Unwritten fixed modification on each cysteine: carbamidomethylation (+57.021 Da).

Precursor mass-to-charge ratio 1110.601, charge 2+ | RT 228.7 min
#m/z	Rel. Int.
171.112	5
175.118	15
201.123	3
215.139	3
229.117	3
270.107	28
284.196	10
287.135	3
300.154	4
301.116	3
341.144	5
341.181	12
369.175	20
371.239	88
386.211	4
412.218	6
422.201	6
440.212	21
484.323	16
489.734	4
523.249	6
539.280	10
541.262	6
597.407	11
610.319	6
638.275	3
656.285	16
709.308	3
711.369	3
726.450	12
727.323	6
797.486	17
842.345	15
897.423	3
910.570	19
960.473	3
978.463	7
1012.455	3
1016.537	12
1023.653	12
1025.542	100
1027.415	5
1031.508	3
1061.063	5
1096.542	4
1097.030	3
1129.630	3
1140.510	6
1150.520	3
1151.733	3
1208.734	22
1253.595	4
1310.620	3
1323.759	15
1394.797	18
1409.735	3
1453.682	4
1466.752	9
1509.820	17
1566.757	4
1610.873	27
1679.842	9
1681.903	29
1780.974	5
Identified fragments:
ion	m/z
y(20)²⁺	1025.542
y(3)	371.239
y(16)	1681.903
int. PGD	270.107
y(15)	1610.873
y(11)	1208.734
b(5)	440.212
int. PGDV	369.175
y(8)	910.570
y(13)	1394.797
y(14)	1509.820
y(7)	797.486
y(4)	484.323
y(12)	1323.759
y(1)	175.118
y(9)	1023.653
y(20)-H2O²⁺	1016.537
y(6)	726.450
y(5)	597.407
b(6)	539.280
b(7)	610.319
b(5)-H2O	422.201
int. PGDVAT	541.262
a(5)	412.218
b(2)	171.112
y(21)²⁺	1061.063
y(17)	1780.974
int. APGD	341.144
b(11)	1012.455
b(14)	1310.620
b(10)	897.423
b(8)	711.369
Shortlist:
* VAPGDVATDADGQILAELIPVR (fairly confident)
Calculated mass: 2219.1798 Da

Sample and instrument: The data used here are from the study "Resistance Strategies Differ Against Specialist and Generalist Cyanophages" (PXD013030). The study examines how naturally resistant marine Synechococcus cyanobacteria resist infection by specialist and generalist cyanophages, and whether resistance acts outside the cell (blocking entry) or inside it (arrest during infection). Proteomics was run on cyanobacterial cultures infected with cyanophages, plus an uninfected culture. Sample details: organism: Synechococcus; treatment: cyanophage infection. Digestion protease: trypsin. Data were collected with HCD fragmentation on Q Exactive.